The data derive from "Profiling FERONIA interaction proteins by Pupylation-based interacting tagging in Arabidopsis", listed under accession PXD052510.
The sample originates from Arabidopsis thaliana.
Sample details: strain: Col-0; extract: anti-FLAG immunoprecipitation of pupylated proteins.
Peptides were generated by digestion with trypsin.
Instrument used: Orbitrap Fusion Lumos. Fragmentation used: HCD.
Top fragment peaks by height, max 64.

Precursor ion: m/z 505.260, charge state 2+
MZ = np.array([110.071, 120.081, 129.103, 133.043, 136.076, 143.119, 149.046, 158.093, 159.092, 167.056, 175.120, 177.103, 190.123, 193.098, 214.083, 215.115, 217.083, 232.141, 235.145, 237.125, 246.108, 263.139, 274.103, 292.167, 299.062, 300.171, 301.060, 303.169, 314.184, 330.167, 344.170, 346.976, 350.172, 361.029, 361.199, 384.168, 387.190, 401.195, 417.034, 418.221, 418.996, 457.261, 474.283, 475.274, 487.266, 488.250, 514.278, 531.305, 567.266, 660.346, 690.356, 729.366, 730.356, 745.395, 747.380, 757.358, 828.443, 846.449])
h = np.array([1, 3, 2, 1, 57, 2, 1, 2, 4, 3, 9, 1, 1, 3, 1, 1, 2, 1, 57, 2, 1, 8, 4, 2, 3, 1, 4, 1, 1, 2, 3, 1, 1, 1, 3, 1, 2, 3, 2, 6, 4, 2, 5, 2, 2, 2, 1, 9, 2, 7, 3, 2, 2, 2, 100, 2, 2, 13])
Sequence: YVSE[+57.0215]LWR - 0.55
Explained peaks: 747.38 y5; 136.08 immonium Y; 235.15 a2; 846.45 y6; 175.12 y1; 263.14 b2; 660.35 y4; 474.28 y3; 159.09 immonium W; 274.10 int SE[+57.0215]; 361.20 y2; 344.17 y2-17; 729.37 y5-18; 387.19 int SE[+57.0215]L; 730.36 y5-17; 457.26 y3-17; 828.44 y6-18; 158.09 y1-17; 246.11 int SE[+57.0215]-28; 350.17 b3; 300.17 int LW